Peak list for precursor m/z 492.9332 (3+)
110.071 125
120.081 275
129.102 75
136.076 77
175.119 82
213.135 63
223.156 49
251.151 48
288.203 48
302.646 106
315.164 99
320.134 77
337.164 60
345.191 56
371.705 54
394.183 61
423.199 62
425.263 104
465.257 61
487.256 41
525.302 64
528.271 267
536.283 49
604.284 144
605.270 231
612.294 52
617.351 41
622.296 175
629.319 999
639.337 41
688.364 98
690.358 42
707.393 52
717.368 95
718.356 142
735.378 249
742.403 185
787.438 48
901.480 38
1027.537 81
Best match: QAHIGDIITCHIR
How sure: good
Chemical formula: C63H105N21O18S
Theoretical neutral mass: 1475.7667 Da
Mass error: +7.5 ppm
Matched intensity: 78%
Bonds covered: 10 of 12
Neutral mass: 1475.778 Da
Residues the ladder does not order: Q1-A2, G5-D6
Ions assigned: Imm-H (110.071) | y1 (175.119) | y3(2+) (213.135) | int HI-CO (223.156) | int HI (251.151) | y2 (288.203) | b6-H2O(2+) (302.646) | y5(2+) (315.164) | b3-NH3 (320.134) | b3 (337.164) | y6(2+) (371.705) | int HIGD (423.199) | y3 (425.263) | parent-NH3(3+) (487.256) | y4 (528.271) | b6-H2O (604.284) | b6-NH3 (605.270) | y5-NH3 (612.294) | b6 (622.296) | y5 (629.319) | y11(2+) (639.337) | b7-H2O (717.368) | b7-NH3 (718.356) | b7 (735.378) | y6 (742.403) | y9 (1027.537)
Probable co-eluting peptide: FGGQWNVYSYKK (3+), giving y4 (525.302) | y5 (688.364) | y6 (787.438) | y7 (901.480)

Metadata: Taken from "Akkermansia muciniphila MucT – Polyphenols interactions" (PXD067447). Sample origin: Akkermansia muciniphila ATCC BAA-835. Conditions of this sample: strain: MucT (ATCC BAA-835); material: cells; medium: basal medium; treatment: vehicle control; time: 21 h. Peptides were produced with trypsin as the protease. These are HCD spectra acquired on Orbitrap Exploris 480.